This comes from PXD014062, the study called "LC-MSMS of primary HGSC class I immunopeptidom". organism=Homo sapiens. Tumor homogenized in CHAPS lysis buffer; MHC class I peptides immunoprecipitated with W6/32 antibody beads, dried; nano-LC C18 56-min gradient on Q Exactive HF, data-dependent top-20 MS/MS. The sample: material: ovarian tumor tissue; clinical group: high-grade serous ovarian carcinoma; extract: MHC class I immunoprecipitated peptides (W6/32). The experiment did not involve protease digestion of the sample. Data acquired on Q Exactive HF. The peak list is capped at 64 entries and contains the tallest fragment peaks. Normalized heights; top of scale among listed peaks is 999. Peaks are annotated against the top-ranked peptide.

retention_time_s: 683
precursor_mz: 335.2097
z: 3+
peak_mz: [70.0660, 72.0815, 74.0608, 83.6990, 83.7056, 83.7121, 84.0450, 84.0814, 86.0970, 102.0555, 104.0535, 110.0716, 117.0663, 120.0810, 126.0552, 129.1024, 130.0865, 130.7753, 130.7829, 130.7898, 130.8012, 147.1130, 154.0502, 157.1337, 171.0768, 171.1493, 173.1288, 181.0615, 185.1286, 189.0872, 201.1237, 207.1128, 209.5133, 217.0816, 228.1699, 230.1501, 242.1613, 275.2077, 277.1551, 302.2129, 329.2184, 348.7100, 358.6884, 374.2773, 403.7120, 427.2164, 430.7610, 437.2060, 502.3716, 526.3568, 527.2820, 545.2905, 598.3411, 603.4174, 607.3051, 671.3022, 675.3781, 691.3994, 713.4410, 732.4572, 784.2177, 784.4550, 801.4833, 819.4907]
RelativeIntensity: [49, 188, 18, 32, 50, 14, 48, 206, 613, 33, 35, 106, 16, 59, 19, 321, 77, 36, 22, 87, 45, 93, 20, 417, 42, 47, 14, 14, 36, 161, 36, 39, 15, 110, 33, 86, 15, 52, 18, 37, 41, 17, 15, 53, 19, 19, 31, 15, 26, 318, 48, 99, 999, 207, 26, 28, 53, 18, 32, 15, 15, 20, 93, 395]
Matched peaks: 147.1130: y1 +K, 74.0608: y1²⁺, 275.2077: y2 +K, 374.2773: y3 +V, 502.3716: y4 +K, 603.4174: y5 +T, 302.2129: y5²⁺, 732.4572: y6 +E, 819.4907: y7 +S, 185.1286: b2 +AI, 129.1024: y1-H2O, 130.0865: y1-NH3, 801.4833: y7-H2O, 157.1337: a2, 329.2184: TKV internal, 72.0815: immonium V, 84.0450: immonium E-H2O, 84.0814: immonium K-NH3, 86.0970: immonium L/I, 102.0555: immonium E
Suggested sequence: AISETKVKK
Confidence: confident, 99%
Could also be: none
Mass error: -0.1 ppm
Intensity explained: 50%
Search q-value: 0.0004
Protein match: Mediator of RNA polymerase II transcription subunit 12 (MED12, Q93074)
Position in protein: 169-177
Protein's organism: Homo sapiens